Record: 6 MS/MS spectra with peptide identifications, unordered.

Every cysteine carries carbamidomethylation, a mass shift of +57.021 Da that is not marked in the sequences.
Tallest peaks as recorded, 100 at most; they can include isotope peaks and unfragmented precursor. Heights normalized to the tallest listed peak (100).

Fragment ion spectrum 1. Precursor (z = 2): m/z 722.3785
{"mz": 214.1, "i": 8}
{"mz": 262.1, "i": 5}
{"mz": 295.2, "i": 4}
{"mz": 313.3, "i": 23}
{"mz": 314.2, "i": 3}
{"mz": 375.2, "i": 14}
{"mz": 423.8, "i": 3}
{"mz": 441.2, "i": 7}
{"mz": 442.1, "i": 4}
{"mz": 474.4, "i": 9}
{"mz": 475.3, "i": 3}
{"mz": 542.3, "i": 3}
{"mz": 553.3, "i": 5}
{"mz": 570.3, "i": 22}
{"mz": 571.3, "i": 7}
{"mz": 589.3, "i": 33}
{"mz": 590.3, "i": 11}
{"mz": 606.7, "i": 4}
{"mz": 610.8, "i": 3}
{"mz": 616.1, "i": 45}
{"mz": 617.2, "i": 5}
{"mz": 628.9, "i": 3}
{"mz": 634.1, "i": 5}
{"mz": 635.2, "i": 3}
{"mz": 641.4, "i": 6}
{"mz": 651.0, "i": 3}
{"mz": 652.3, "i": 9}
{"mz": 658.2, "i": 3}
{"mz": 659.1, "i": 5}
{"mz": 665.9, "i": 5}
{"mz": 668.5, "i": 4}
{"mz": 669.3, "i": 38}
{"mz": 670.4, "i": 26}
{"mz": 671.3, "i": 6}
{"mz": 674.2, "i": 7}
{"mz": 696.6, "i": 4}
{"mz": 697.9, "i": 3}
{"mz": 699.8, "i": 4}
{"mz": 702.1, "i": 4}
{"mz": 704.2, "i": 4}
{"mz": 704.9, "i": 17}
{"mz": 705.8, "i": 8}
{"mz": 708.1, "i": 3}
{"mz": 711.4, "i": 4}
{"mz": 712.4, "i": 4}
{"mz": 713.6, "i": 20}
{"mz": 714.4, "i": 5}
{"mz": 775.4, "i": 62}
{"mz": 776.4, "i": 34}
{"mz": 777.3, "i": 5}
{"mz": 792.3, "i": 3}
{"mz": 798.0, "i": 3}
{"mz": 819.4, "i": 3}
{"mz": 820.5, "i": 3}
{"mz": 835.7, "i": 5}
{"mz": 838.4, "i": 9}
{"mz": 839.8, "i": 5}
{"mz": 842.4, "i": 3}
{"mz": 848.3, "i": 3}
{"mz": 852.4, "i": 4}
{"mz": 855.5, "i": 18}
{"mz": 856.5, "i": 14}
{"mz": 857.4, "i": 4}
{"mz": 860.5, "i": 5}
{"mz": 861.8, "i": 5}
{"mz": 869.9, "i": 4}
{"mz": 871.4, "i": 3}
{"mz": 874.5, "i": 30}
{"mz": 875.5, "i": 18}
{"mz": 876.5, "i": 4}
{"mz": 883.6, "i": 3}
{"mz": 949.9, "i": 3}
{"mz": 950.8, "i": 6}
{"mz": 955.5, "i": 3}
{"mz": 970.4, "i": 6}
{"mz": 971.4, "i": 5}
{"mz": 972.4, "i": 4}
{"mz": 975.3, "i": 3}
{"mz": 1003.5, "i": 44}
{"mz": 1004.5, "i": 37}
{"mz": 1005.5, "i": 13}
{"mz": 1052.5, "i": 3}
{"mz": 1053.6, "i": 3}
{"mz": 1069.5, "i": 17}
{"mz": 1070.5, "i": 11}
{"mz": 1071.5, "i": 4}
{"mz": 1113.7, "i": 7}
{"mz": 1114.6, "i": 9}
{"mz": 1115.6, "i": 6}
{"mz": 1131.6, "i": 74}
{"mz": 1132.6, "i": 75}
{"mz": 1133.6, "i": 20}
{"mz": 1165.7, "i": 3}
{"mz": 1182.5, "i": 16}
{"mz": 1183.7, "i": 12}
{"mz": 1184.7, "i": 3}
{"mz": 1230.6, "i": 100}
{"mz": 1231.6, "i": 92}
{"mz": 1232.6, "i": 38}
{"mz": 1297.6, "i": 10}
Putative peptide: NVVQEVWDVLDK (confidence 0.99)
Assigned peaks: b_2 at 214.1, y_2 at 262.1, b_3-H2O at 295.2, b_3 at 313.3, y_3 at 375.2, b_4 at 441.2, y_4 at 474.4, y_4 M+1 at 475.3, a_5 at 542.3, b_5-NH3 at 553.3, b_5 at 570.3, y_5 at 589.3, y_5 M+1 at 590.3, y_10^2 at 616.1, a_6 at 641.4, b_6-NH3 at 652.3, b_6 at 669.3, precursor-H2O^2 at 713.6, y_6 at 775.4, y_6 M+1 at 776.4, b_7-NH3 at 838.4, b_7 at 855.5, y_7 at 874.5, y_7 M+1 at 875.5, b_8 at 970.4, y_8 at 1003.5, b_9-NH3 at 1052.5, b_9 at 1069.5, b_9 M+1 at 1070.5, y_9 at 1131.6, b_10 at 1182.5, b_10 M+1 at 1183.7, y_10 at 1230.6, y_10 M+1 at 1231.6, b_11 at 1297.6

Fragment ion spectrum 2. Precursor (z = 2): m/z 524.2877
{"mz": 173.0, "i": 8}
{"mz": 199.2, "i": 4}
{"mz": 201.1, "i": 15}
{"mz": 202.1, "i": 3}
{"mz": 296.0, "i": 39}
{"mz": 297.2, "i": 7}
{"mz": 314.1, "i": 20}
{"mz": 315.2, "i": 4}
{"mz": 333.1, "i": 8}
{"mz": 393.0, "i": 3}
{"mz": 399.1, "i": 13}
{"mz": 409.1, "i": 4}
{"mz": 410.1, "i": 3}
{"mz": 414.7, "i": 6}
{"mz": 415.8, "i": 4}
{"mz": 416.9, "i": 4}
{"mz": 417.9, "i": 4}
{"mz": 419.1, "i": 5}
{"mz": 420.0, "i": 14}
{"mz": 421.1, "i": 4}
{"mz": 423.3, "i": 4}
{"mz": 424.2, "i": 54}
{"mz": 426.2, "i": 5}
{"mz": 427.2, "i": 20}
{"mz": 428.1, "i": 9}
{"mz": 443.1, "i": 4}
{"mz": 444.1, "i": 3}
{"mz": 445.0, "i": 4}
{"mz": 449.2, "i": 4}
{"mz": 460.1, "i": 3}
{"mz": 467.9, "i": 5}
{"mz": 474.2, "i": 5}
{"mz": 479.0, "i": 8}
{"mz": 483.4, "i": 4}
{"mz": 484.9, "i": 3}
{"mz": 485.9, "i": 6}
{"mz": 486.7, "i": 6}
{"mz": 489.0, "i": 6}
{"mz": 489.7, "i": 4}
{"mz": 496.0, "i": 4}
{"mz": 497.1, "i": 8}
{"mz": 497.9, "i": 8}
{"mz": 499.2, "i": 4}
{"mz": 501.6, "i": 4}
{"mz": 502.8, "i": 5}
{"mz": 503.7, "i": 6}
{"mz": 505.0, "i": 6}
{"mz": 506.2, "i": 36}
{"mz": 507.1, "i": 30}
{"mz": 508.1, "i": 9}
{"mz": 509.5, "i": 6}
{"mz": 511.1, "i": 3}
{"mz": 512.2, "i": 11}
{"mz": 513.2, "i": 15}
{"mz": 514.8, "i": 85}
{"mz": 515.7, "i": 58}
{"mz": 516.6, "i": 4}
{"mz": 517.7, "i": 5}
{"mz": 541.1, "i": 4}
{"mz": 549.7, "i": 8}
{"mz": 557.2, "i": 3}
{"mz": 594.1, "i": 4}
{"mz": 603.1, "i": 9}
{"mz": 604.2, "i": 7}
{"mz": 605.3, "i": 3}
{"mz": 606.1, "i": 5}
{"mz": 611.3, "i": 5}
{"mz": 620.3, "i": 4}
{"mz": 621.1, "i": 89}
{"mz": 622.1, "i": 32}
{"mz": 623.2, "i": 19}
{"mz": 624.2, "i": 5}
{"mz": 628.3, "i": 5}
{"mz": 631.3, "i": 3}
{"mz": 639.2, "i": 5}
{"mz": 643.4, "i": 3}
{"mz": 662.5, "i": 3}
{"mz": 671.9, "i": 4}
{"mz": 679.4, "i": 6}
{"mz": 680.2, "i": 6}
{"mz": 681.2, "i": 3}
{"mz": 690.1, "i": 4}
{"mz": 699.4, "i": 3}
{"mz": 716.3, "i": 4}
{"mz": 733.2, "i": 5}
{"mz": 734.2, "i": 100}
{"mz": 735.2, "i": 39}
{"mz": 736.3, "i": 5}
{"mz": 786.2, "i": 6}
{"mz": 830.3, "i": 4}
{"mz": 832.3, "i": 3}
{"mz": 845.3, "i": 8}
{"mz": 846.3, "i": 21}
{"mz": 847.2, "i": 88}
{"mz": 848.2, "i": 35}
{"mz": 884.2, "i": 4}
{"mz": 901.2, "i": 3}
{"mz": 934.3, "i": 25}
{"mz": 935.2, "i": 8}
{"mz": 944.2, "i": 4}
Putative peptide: LSILNSSGEK (confidence 0.99)
Assigned peaks: a_2 at 173.0, b_2 at 201.1, b_3-H2O at 296.0, b_3 at 314.1, y_3 at 333.1, a_4 at 399.1, b_4-H2O at 409.1, y_4 at 420.0, y_4 M+1 at 421.1, y_8^2 at 424.2, b_4 at 427.2, y_5 at 507.1, y_5 M+1 at 508.1, a_5 at 513.2, precursor-H2O^2 at 514.8, b_5 at 541.1, y_6-H2O at 603.1, y_6 at 621.1, y_6 M+1 at 622.1, b_6 at 628.3, y_7-H2O at 716.3, y_7 at 734.2, y_7 M+1 at 735.2, y_8-NH3 at 830.3, y_8 at 847.2, y_8 M+1 at 848.2, b_9 at 901.2, y_9 at 934.3, y_9 M+1 at 935.2

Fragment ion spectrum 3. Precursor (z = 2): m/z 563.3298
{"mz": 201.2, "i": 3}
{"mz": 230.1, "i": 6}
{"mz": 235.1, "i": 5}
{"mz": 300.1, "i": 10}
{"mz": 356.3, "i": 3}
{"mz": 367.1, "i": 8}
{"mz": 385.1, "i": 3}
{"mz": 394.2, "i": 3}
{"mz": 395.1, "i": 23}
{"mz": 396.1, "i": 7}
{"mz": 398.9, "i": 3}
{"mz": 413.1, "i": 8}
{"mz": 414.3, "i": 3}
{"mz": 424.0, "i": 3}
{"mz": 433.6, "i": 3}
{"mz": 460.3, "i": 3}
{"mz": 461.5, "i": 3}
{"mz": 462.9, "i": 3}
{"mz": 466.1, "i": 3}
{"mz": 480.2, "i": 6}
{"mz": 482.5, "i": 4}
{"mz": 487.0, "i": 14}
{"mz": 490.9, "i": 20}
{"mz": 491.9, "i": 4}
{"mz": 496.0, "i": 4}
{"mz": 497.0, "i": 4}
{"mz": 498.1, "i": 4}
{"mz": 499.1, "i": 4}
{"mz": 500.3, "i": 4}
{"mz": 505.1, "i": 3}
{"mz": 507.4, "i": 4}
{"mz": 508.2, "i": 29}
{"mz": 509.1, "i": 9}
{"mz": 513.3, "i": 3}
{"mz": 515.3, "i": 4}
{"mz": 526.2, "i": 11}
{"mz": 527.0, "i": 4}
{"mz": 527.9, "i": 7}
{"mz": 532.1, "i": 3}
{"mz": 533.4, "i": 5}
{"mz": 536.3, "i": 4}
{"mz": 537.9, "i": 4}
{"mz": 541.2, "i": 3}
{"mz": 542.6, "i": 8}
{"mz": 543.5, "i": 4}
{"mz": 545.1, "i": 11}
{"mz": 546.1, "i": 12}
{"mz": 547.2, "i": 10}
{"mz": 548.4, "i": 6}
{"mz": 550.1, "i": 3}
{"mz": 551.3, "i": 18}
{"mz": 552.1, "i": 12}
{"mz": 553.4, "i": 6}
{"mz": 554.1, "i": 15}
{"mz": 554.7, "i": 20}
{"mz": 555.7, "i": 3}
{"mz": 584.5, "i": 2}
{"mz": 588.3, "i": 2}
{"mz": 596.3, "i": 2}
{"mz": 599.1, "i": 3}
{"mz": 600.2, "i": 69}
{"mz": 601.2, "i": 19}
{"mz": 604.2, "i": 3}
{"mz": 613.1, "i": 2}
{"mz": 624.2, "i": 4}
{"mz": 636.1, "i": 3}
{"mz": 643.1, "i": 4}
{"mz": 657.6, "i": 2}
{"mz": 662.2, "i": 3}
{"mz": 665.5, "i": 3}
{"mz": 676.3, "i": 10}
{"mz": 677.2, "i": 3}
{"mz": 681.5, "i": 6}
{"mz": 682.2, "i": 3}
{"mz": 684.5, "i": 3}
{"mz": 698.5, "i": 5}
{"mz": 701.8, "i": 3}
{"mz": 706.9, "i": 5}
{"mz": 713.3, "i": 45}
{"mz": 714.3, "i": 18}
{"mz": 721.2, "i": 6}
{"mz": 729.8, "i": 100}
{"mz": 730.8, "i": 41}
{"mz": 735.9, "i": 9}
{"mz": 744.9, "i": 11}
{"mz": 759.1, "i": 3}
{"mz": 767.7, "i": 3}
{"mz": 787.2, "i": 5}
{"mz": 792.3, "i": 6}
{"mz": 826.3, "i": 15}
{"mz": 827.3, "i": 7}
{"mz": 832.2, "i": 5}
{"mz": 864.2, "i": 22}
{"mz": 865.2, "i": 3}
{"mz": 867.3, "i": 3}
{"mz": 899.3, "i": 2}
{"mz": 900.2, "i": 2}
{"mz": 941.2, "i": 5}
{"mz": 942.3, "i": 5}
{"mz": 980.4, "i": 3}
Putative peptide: EGLILPQLDK (confidence 0.98)
Assigned peaks: b_3 at 300.1, a_4 at 385.1, b_4-H2O at 395.1, b_4-H2O M+1 at 396.1, b_4 at 413.1, b_4 M+1 at 414.3, b_5-H2O at 508.2, b_5-H2O M+1 at 509.1, b_5 at 526.2, precursor-H2O^2 at 554.1, y_5 at 600.2, y_5 M+1 at 601.2, y_6 at 713.3, y_6 M+1 at 714.3, y_7 at 826.3, y_7 M+1 at 827.3, b_8 at 864.2, b_8 M+1 at 865.2

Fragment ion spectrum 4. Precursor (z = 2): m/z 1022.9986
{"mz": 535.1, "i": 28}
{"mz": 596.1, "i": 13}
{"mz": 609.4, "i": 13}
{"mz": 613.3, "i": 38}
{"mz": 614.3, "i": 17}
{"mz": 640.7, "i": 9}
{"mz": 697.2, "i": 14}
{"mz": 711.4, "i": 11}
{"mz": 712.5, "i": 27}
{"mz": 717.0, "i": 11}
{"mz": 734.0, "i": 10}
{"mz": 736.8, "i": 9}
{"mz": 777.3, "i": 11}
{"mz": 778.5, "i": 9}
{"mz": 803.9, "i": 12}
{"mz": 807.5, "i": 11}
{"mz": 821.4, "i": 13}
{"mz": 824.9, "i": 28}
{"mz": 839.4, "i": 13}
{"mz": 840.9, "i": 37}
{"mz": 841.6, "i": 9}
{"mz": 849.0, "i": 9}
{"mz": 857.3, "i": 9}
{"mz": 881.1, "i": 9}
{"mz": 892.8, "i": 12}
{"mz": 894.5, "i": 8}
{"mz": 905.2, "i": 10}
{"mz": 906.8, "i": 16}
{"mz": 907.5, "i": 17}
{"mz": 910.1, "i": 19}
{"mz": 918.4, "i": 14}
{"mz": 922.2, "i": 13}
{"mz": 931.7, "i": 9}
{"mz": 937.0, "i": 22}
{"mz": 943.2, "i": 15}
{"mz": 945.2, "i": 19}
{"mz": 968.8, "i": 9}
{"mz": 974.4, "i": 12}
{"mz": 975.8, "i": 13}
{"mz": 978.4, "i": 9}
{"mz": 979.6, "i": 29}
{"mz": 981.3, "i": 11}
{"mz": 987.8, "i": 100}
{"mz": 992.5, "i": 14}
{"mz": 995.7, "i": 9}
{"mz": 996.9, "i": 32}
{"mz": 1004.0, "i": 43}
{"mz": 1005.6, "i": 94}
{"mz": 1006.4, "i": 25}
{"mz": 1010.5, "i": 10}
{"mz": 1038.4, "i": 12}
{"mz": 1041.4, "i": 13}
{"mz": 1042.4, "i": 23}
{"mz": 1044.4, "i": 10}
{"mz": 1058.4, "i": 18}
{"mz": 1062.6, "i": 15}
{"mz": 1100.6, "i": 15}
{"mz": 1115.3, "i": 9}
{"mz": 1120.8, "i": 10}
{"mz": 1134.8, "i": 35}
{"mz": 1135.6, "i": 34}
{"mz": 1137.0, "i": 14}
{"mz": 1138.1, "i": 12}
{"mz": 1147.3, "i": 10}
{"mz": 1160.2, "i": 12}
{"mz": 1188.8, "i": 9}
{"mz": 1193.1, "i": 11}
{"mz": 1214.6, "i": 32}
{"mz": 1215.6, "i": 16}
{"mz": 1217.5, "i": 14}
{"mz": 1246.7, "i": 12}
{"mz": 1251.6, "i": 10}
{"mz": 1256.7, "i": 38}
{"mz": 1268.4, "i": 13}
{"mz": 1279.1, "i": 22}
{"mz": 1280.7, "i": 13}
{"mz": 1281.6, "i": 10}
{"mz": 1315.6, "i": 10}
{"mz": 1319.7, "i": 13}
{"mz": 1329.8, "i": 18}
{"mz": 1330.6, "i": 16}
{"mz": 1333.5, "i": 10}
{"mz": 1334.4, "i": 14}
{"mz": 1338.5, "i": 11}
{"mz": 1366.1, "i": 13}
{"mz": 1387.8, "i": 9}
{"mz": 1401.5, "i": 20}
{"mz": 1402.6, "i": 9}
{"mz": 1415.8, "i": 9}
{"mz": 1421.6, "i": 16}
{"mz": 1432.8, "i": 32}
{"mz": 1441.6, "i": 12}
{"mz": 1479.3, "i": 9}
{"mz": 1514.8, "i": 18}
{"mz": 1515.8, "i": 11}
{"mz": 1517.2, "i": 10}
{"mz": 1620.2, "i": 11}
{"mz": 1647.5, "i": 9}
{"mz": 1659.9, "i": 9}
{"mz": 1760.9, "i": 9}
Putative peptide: GVETGSNADNIFQVNTGPPK (confidence 0.90)
Assigned peaks: y_6 at 613.3, y_6 M+1 at 614.3, y_7 at 712.5, y_8 at 840.9, y_9 at 987.8, b_11-NH3 at 1041.4, b_11 at 1058.4, y_10 at 1100.6, y_11 at 1214.6, y_11 M+1 at 1215.6, b_13-H2O at 1315.6, y_12 at 1329.8, b_13 at 1333.5, b_14 at 1432.8, y_14 at 1514.8, y_14 M+1 at 1515.8

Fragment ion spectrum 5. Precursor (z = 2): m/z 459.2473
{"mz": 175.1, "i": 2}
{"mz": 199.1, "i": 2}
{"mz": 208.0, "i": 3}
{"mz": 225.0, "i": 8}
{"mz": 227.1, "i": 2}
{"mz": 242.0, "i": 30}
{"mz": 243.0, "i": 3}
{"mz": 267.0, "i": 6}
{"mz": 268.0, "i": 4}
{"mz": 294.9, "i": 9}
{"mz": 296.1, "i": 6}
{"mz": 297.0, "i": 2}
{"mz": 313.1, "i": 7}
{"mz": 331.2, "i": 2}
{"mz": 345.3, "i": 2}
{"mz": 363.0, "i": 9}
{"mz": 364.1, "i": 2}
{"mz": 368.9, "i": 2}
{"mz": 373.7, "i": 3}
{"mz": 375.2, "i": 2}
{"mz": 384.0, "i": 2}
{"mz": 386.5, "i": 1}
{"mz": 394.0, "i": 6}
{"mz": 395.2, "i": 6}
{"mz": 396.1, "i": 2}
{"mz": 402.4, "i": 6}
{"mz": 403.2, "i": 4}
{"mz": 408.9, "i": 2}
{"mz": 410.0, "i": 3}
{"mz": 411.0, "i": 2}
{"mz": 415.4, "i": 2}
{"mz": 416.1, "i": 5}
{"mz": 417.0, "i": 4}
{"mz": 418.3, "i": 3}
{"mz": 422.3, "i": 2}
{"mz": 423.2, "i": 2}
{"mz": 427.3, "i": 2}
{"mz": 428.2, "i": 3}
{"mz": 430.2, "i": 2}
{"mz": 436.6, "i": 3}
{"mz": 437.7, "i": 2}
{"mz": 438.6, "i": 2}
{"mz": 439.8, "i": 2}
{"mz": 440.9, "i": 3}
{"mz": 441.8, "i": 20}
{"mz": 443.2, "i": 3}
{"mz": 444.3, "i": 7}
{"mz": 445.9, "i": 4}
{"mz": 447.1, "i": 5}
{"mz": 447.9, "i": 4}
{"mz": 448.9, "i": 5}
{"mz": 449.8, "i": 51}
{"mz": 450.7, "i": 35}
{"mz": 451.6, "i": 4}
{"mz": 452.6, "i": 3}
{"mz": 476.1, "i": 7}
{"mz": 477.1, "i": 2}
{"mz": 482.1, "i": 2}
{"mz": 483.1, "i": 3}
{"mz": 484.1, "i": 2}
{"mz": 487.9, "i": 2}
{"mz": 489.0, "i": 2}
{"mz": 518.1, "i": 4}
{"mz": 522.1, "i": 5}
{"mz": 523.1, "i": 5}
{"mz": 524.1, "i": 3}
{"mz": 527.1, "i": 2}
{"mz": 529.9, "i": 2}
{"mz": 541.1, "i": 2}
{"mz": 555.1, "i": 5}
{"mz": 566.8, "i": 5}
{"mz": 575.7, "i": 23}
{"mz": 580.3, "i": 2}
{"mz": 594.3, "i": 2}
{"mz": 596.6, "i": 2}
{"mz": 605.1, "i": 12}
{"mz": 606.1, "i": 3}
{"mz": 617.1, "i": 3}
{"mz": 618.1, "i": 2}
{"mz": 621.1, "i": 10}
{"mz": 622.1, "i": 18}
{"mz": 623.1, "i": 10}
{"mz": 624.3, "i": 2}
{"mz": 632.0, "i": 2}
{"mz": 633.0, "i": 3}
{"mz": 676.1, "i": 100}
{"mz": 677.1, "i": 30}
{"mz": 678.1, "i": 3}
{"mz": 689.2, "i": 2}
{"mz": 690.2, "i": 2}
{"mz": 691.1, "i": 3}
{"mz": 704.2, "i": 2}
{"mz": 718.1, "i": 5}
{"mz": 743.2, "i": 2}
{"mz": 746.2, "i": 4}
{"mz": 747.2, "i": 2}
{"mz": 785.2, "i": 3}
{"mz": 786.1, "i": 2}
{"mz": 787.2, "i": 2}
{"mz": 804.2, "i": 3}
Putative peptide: LQAEIGMR (confidence 0.99)
Assigned peaks: b_2-NH3 at 225.0, b_2 at 242.0, b_3-H2O at 294.9, b_3 at 313.1, y_3 at 363.0, y_3 M+1 at 364.1, precursor-H2O^2 at 449.8, y_4 at 476.1, y_4 M+1 at 477.1, b_5 at 555.1, y_5 at 605.1, y_5 M+1 at 606.1, y_6 at 676.1, y_6 M+1 at 677.1, y_7 at 804.2

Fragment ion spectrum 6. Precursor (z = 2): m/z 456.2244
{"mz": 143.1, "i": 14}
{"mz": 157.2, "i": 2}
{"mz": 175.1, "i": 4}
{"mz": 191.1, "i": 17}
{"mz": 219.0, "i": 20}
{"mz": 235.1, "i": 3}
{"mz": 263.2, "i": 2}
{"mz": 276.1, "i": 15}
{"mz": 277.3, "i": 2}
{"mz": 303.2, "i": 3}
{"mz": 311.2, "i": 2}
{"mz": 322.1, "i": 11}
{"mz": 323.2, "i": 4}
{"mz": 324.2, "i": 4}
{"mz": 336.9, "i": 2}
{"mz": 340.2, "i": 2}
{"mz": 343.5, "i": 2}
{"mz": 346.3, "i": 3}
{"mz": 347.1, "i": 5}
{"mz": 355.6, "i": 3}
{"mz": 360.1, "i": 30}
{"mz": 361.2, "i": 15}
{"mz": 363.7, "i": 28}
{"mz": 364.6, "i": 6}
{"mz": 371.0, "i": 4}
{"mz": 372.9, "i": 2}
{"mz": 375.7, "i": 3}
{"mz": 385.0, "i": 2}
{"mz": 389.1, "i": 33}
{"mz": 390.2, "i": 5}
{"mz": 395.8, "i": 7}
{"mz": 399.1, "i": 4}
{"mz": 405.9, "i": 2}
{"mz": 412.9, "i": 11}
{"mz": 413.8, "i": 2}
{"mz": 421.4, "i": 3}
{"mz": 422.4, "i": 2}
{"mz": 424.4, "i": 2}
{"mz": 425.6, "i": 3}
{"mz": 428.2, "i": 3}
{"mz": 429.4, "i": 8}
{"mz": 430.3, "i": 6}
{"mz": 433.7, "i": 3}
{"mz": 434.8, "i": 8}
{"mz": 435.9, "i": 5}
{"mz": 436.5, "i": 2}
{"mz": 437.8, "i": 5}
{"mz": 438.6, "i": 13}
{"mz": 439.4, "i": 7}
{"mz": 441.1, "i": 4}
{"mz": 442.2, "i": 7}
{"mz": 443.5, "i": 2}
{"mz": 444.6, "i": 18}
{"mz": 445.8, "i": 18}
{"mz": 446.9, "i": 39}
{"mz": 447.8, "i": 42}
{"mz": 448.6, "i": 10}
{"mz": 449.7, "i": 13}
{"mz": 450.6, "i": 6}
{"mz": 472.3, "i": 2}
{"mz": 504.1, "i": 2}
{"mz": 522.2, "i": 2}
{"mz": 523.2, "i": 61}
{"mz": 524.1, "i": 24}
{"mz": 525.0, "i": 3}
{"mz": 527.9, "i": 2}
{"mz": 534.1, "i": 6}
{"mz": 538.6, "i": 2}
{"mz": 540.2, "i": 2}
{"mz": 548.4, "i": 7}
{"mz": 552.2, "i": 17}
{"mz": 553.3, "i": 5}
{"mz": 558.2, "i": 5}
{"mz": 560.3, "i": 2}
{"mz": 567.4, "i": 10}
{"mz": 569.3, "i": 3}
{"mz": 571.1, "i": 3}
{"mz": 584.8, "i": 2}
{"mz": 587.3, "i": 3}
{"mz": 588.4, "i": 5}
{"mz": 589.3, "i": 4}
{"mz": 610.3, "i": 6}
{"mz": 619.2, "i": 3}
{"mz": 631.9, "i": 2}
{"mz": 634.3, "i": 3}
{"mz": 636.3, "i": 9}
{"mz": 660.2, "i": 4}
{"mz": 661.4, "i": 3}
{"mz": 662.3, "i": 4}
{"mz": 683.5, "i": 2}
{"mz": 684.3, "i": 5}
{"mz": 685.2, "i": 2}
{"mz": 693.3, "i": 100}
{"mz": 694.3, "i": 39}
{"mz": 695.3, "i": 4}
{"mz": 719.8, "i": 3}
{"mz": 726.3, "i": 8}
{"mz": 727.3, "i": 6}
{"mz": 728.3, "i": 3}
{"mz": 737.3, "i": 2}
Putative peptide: SMGLYGQR (confidence 0.99)
Assigned peaks: y_1 at 175.1, a_2 at 191.1, b_2 at 219.0, b_3 at 276.1, y_3 at 360.1, b_4 at 389.1, b_4 M+1 at 390.2, y_7^2 at 412.9, precursor-H2O^2 at 446.9, y_4 at 523.2, y_4 M+1 at 524.1, b_5 at 552.2, b_5 M+1 at 553.3, y_5-NH3 at 619.2, y_5 at 636.3, y_6 at 693.3, y_6 M+1 at 694.3

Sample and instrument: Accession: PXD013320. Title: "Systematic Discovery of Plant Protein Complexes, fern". The sample derives from Ceratopteris richardii. The protease here was trypsin. The measurements were made on Orbitrap Fusion. MS2 resolution: low (0.5 m/z tolerance).